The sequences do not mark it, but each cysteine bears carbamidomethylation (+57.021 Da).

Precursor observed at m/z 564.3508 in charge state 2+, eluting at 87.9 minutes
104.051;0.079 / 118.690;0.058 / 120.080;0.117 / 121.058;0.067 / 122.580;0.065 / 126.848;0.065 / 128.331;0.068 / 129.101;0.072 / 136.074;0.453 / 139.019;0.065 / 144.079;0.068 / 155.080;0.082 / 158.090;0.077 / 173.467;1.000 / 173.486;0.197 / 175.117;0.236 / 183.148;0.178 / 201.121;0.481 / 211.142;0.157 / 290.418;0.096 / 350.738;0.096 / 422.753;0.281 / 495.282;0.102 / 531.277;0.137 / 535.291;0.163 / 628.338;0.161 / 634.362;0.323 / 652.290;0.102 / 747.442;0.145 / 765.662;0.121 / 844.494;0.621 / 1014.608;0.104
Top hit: LGLPLVFNVR
Confidence: very high
Elemental formula: C54H90N14O12
Theoretical neutral mass: 1126.6863 Da
Mass error: +0.7 ppm
Intensity explained: 34%
Backbone bonds with an ion: 6 of 9
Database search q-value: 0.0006
Peak labels: 844.49 = y(7) | 634.36 = y(5) | 422.75 = y(7)(2+) | 175.12 = y(1) | 535.29 = y(4) | 747.44 = y(6) | 120.08 = imm(F) | 1014.61 = y(9) | 158.09 = y(1)-NH3

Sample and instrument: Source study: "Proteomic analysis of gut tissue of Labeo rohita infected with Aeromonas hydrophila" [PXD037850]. Organism: Labeo rohita. Experimental condition: material: intestine tissue; treatment: vehicle (PBS injection); time: 48 hours post infection. The peptides come from proteins digested with trypsin. Setup: Orbitrap Fusion, HCD.